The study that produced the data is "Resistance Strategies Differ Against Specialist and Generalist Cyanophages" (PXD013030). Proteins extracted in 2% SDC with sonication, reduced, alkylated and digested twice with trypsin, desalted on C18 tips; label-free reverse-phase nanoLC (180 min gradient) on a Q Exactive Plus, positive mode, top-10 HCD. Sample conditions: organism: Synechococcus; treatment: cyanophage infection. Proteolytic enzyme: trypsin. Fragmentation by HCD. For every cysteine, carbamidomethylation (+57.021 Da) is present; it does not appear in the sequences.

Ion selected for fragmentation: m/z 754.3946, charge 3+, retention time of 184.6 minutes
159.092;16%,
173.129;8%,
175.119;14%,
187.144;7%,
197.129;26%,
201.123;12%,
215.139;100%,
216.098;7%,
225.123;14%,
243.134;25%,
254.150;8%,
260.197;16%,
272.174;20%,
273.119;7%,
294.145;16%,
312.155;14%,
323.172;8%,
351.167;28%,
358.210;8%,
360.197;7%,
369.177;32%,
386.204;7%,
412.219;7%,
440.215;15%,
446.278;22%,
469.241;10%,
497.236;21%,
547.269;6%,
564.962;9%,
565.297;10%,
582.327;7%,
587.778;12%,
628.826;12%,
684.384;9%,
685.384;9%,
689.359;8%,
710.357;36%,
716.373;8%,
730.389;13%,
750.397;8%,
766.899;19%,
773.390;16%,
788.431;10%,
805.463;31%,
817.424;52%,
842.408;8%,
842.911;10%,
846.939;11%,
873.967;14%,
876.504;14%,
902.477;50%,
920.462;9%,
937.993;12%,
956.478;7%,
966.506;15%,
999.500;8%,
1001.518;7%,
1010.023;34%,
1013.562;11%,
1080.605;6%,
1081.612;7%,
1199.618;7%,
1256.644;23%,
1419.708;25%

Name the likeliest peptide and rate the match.
ELSGAGLTIYGGEHAPYVWIK
Confidence in the match: high

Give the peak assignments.
159.092 W immonium, 173.129 int(LS-CO), 201.123 int(LS), 215.139 a2, 216.098 int(SGA), 225.123 b2-H2O, 243.134 b2, 260.197 y2, 273.119 int(SGAG), 312.155 b3-H2O, 369.177 b4-H2O, 440.215 b5-H2O, 446.278 y3, 497.236 b6-H2O, 628.826 y11(2+), 710.357 y12(2+), 766.899 y13(2+), 788.431 y6-NH3, 805.463 y6, 817.424 y14(2+), 873.967 y15(2+), 876.504 y7, 902.477 y16(2+), 937.993 y17(2+), 966.506 y18(2+), 1001.518 y19-NH3(2+), 1010.023 y19(2+), 1013.562 y8, 1199.618 y10, 1256.644 y11, 1419.708 y12

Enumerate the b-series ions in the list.
b2.

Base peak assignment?
m/z 215.139 corresponds to a2, i.e. the first 2 residues (EL), charge 1+, minus CO.